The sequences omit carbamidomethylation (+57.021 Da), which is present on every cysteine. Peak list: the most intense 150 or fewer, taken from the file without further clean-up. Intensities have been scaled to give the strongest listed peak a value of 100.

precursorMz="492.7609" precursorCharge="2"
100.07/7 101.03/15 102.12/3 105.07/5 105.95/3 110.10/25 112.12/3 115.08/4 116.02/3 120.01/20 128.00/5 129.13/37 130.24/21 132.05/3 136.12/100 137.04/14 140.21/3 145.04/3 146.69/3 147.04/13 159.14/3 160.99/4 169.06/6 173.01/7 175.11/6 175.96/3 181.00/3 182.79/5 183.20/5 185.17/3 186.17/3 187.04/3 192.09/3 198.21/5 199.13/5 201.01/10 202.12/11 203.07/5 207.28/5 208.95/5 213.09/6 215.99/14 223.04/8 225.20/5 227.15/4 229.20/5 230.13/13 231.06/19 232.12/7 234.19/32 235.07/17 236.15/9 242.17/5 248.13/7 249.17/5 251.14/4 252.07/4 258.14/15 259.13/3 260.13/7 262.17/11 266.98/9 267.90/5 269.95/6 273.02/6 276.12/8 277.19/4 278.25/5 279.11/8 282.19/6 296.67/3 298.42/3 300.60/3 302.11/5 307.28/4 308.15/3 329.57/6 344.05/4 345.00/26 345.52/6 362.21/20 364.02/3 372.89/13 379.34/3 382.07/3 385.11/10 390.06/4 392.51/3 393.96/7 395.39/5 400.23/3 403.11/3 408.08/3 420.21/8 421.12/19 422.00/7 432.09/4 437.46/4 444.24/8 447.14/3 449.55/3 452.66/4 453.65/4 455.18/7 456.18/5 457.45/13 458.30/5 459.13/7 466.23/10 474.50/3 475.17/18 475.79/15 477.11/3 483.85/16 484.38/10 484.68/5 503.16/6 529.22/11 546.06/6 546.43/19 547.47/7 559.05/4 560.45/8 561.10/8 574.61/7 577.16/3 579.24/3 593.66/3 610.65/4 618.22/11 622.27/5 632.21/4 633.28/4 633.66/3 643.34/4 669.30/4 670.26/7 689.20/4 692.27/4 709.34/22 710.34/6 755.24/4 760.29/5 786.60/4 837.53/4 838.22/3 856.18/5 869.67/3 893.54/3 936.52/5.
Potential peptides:
#1 QFYALQSK (confidence 99%)
Theoretical neutral mass: 983.5076 Da
Precursor mass error: -0.4 ppm
Bonds covered: 6 of 7
Protein match: Neutrophil cytosol factor 4 (Ncf4, P97369)
Species: Mus musculus
Residues whose order the peaks leave open: Q1-F2
Annotation:
* 101.03 = a(1)
* 120.01 = imm(F)
* 129.13 = y(1)-H2O
* 136.12 = imm(Y)
* 147.04 = y(1)
* 234.19 = y(2)
* 248.13 = a(2)
* 258.14 = b(2)-H2O
* 276.12 = b(2)
* 362.21 = y(3)
* 421.12 = b(3)-H2O
* 422.00 = b(3)-H2O M+1
* 475.17 = y(4)
* 483.85 = parent-H2O^2+
* 529.22 = y(5)-NH3
* 546.43 = y(5)
* 547.47 = y(5) M+1
* 709.34 = y(6)
* 710.34 = y(6) M+1

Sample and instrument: The sample comes from Mus musculus. The enzyme used for digestion was trypsin. Fragment masses are of low resolution, good to about 0.5 m/z.